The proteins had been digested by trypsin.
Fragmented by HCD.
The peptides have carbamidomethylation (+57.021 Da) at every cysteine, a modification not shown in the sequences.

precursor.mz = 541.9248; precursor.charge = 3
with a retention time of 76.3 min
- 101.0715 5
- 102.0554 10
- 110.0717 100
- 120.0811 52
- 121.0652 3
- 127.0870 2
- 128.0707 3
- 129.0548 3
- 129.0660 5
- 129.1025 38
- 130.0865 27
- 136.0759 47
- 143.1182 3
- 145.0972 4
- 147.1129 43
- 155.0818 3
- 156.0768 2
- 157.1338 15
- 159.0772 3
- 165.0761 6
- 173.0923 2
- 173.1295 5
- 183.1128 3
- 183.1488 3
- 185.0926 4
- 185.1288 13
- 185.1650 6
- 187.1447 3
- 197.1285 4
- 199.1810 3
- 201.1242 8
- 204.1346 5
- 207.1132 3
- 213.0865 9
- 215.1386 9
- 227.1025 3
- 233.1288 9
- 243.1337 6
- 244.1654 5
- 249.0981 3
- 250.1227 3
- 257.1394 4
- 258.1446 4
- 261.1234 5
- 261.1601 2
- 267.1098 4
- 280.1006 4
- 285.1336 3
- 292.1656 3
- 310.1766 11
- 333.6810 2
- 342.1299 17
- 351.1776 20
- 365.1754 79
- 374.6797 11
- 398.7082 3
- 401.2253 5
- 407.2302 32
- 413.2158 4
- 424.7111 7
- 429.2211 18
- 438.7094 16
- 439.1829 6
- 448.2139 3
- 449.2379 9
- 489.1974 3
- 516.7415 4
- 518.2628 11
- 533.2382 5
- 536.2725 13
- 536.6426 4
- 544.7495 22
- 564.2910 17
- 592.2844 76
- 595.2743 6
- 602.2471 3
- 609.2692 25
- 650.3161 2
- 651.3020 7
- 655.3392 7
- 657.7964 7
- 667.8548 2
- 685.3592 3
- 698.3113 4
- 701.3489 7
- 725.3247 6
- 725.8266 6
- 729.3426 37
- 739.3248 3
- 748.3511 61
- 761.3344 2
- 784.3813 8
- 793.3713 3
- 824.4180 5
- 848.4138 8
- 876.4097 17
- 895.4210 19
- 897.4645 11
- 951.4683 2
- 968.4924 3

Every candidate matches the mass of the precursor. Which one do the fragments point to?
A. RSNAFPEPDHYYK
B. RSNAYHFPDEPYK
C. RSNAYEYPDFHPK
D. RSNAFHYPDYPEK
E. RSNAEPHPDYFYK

The answer is B, RSNAYHFPDEPYK. Ion matches (b and y): 6 for A, 20 for B, 6 for C, 10 for D and 5 for E.

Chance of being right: 0.99
What each peak is:
102.0554: E immonium
110.0717: H immonium
120.0811: F immonium
129.1025: y(1)-H2O
130.0865: y(1)-NH3
136.0759: Y immonium
147.1129: y(1)
185.0926: int(PD-CO)
213.0865: int(PD)
227.1025: int(EP)
233.1288: int(PY-CO)
257.1394: int(HF-CO)
261.1234: int(PY)
285.1336: int(HF)
292.1656: y(2)-H2O
310.1766: y(2)
342.1299: int(PDE)
365.1754: b(6)++
374.6797: y(6)++
401.2253: a(4)
407.2302: y(3)
429.2211: b(4)
438.7094: b(7)++
439.1829: int(PDEP)
448.2139: y(7)++
489.1974: int(FPDE)
516.7415: y(8)++
518.2628: y(4)-H2O
536.2725: y(4)
544.7495: b(9)++
564.2910: a(5)
592.2844: b(5)
602.2471: int(PDEPY)
609.2692: b(10)++
651.3020: y(5)
657.7964: b(11)++
701.3489: a(6)
725.3247: y(12)-H2O++
725.8266: y(12)-H2O++ 13C
729.3426: b(6)
739.3248: b(12)++
748.3511: y(6)
848.4138: a(7)
876.4097: b(7)
895.4210: y(7)